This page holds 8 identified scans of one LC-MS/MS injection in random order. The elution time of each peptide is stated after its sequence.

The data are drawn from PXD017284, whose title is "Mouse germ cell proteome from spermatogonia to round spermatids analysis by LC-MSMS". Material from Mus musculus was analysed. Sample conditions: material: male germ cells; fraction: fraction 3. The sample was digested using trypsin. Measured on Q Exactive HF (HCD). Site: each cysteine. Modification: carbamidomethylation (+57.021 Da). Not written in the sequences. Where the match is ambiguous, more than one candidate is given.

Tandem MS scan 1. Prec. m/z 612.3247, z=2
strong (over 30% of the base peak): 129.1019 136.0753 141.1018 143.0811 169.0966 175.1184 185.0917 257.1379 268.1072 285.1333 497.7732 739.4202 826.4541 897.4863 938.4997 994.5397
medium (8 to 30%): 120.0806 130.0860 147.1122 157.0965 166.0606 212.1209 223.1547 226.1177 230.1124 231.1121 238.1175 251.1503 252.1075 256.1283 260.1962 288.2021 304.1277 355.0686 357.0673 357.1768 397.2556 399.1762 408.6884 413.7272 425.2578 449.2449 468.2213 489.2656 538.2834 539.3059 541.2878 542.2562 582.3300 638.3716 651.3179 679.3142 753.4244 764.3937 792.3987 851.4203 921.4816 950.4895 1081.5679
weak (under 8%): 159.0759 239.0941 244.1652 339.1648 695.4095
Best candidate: AASPASTVNHLR
ID confidence: 99%
Not ruled out: n/a
Marked peaks: 143.0811 b2; 175.1184 y1; 230.1124 b3; 238.1175 internal ASP-H2O; 256.1283 internal ASP; 288.2021 y2; 357.1768 internal PAST; 413.7272 y7++; 425.2578 y3; 449.2449 y8++; 489.2656 y9-NH3++; 497.7732 y9++; 539.3059 y4; 541.2878 y10++; 638.3716 y5; 739.4202 y6; 826.4541 y7; 897.4863 y8; 994.5397 y9; 1081.5679 y10
Elution time: 25.2 minutes

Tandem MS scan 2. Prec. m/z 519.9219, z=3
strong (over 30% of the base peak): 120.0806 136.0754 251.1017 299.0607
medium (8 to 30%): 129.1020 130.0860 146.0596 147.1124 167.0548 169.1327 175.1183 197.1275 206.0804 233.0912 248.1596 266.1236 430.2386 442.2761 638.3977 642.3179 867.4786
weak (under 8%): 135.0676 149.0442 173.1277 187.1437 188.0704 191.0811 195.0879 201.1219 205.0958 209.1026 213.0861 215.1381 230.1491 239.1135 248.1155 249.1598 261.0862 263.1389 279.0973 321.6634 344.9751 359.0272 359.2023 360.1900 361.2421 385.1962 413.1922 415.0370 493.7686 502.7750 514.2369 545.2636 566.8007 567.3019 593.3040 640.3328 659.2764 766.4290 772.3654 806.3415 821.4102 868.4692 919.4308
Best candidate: DYFGAHTYELLTK
ID confidence: 99%
Not ruled out: n/a
Marked peaks: 120.0806 F immonium; 129.1020 y1-H2O; 130.0860 y1-NH3; 136.0754 Y immonium; 147.1124 y1; 187.1437 internal LT-CO; 197.1275 internal LT-H2O; 205.0958 internal FG; 209.1026 internal AH; 215.1381 internal LT; 230.1491 y2-H2O; 239.1135 internal HT; 248.1596 y2; 251.1017 a2; 261.0862 b2-H2O; 266.1236 internal GAH; 279.0973 b2; 361.2421 y3; 413.1922 internal FGAH; 493.7686 y8-H2O++; 502.7750 y8++; 566.8007 y10++; 567.3019 y10++ 13C; 640.3328 y11++; 766.4290 y6; 867.4786 y7
Elution time: 66.8 minutes

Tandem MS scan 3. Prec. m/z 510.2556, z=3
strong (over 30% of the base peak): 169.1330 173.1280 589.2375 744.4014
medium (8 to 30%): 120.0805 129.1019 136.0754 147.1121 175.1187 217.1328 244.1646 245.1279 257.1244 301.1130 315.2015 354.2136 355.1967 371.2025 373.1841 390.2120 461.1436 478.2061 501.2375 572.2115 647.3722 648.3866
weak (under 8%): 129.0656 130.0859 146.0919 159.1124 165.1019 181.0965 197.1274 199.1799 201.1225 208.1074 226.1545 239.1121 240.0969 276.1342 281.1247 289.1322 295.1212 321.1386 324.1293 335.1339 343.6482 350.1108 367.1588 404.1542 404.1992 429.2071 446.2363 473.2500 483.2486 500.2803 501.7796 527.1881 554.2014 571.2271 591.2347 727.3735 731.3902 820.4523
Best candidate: KCN[+0.9840]GQPVPFQQPK
ID confidence: 98%
Not ruled out: n/a
Marked peaks: 120.0805 F immonium; 129.1019 y1-H2O; 130.0859 y1-NH3; 147.1121 y1; 226.1545 y2-H2O; 244.1646 y2; 289.1322 b2; 295.1212 b5++; 301.1130 internal N[+0.9840]GQ; 335.1339 b6-NH3++; 343.6482 b6++; 354.2136 y3-H2O; 355.1967 y3-NH3; 373.1841 internal PFQ; 404.1542 b3; 461.1436 internal CN[+0.9840]GQ; 483.2486 y4-NH3; 500.2803 y4; 571.2271 b5-H2O; 572.2115 b5-NH3; 589.2375 b5; 727.3735 y6-NH3; 744.4014 y6
Elution time: 30.0 minutes

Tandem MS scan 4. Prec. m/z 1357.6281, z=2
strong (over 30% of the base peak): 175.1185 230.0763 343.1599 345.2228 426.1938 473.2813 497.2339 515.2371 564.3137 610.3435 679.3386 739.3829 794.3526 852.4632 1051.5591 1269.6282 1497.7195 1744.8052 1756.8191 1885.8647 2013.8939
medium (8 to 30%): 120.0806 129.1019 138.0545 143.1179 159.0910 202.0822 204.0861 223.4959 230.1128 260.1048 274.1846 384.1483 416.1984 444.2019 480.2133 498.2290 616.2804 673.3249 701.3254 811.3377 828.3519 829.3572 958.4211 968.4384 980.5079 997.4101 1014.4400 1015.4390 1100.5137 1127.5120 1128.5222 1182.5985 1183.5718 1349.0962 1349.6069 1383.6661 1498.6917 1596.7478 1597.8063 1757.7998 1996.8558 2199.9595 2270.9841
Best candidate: NDITAWQECVNNSMAQLEHQAVR
ID confidence: 90%
Not ruled out: n/a
Marked peaks: 159.0910 W immonium; 175.1185 y1; 202.0822 a2; 230.0763 b2; 260.1048 internal CV; 274.1846 y2; 343.1599 b3; 345.2228 y3; 426.1938 b4-H2O; 444.2019 b4; 473.2813 y4; 497.2339 b5-H2O; 515.2371 b5; 610.3435 y5; 673.3249 a6; 701.3254 b6; 739.3829 y6; 852.4632 y7; 958.4211 b8; 980.5079 y8; 1051.5591 y9; 1100.5137 y18++; 1127.5120 y19-NH3++; 1182.5985 y10; 1269.6282 y11; 1349.0962 precursor-NH3++; 1349.6069 precursor-NH3++ 13C; 1383.6661 y12; 1497.7195 y13; 1756.8191 y15; 1885.8647 y16; 2013.8939 y17; 2199.9595 y18
Elution time: 81.0 minutes

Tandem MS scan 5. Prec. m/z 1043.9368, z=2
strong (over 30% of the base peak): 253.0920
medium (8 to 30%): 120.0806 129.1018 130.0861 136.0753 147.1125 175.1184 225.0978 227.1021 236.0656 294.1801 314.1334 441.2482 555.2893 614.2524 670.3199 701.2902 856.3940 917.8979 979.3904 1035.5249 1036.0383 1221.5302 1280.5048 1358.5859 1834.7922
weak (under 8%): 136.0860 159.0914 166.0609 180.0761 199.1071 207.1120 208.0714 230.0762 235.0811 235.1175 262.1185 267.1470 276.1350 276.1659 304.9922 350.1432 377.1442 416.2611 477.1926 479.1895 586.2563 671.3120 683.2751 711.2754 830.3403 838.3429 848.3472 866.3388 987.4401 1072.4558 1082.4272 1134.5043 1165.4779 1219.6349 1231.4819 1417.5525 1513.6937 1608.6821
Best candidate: DHPESYHSFMWN[+0.9840]NFFK
ID confidence: 90%
Not ruled out: DHPESYHSFMWNN[+0.9840]FFK [5%]
Marked peaks (first sequence): 120.0806 F immonium; 129.1018 y1-H2O; 130.0861 y1-NH3; 136.0753 Y immonium; 147.1125 y1; 159.0914 W immonium; 199.1071 internal PE-CO; 225.0978 a2; 227.1021 internal PE; 230.0762 internal N[+0.9840]N; 235.0811 b2-H2O; 235.1175 internal HP; 253.0920 b2; 262.1185 internal NF; 294.1801 y2; 314.1334 internal PES; 350.1432 b3; 377.1442 internal N[+0.9840]NF; 441.2482 y3; 477.1926 b8++; 479.1895 b4; 555.2893 y4; 614.2524 internal PESYH; 670.3199 y5; 701.2902 internal PESYHS; 711.2754 b6-H2O; 838.3429 a7; 848.3472 b7-H2O; 856.3940 y6; 866.3388 b7; 917.8979 y14++; 987.4401 y7; 1082.4272 b9-H2O; 1134.5043 y8; 1221.5302 y9; 1231.4819 b10; 1358.5859 y10; 1417.5525 b11; 1608.6821 y12; 1834.7922 y14
Elution time: 75.3 minutes

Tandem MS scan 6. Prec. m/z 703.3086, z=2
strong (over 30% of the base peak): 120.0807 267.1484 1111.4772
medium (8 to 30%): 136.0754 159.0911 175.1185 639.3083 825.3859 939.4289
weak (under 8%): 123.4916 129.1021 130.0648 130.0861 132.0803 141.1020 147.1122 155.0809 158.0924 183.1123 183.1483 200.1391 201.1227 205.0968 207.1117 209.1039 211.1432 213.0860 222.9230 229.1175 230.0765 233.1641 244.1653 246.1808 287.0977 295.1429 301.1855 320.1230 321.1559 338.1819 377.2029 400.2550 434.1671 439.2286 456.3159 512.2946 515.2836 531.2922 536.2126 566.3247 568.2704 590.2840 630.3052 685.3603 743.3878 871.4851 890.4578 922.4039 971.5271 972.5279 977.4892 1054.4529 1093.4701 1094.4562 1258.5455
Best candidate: FFGN[+0.9840]NWAETYR
ID confidence: 99%
Not ruled out: n/a
Marked peaks: 120.0807 F immonium; 136.0754 Y immonium; 158.0924 y1-NH3; 159.0911 W immonium; 175.1185 y1; 205.0968 internal FG; 230.0765 internal N[+0.9840]N; 267.1484 a2; 287.0977 internal GN[+0.9840]N; 295.1429 b2; 320.1230 internal FGN[+0.9840]; 321.1559 y2-NH3; 338.1819 y2; 434.1671 internal FGN[+0.9840]N; 439.2286 y3; 568.2704 y4; 639.3083 y5; 825.3859 y6; 922.4039 y7-NH3; 939.4289 y7; 1054.4529 y8; 1093.4701 y9-H2O; 1094.4562 y9-NH3; 1111.4772 y9; 1258.5455 y10
Elution time: 68.4 minutes

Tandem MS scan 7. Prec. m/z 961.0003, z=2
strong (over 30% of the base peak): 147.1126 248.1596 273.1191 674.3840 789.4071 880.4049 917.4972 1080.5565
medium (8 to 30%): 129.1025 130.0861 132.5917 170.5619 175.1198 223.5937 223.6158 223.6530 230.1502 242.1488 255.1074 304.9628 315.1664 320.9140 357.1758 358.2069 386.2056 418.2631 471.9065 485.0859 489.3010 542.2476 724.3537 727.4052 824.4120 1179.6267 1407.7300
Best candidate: ASNLQDLVYKN[+0.9840]GQAGITK
ID confidence: 99%
Not ruled out: n/a
Marked peaks: 129.1025 y1-H2O; 130.0861 y1-NH3; 147.1126 y1; 230.1502 y2-H2O; 242.1488 internal LQ; 248.1596 y2; 255.1074 b3-H2O; 273.1191 b3; 315.1664 internal SNL; 357.1758 internal LQD; 358.2069 a4; 386.2056 b4; 418.2631 y4; 489.3010 y5; 674.3840 y7; 724.3537 b7-H2O; 789.4071 y8; 824.4120 b8-NH3; 917.4972 y9; 1080.5565 y10; 1179.6267 y11; 1407.7300 y13
Elution time: 50.0 minutes

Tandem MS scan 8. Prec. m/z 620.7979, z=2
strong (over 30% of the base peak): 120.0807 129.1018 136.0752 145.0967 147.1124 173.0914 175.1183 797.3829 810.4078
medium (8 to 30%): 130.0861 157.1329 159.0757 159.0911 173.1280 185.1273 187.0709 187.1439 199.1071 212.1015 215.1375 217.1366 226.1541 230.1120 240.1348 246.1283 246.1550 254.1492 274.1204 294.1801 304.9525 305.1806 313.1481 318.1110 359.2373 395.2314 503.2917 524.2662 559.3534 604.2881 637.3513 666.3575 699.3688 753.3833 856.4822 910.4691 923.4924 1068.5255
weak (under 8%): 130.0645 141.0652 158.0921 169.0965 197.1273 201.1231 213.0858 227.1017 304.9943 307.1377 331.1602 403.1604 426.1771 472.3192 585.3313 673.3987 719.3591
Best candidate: ADMLGSYGSLAR
ID confidence: 99%
Not ruled out: n/a
Marked peaks: 136.0752 Y immonium; 158.0921 y1-NH3; 159.0757 a2; 175.1183 y1; 187.0709 b2; 246.1550 y2; 318.1110 b3; 359.2373 y3; 503.2917 y5; 666.3575 y6; 753.3833 y7; 810.4078 y8; 923.4924 y9
Elution time: 54.2 minutes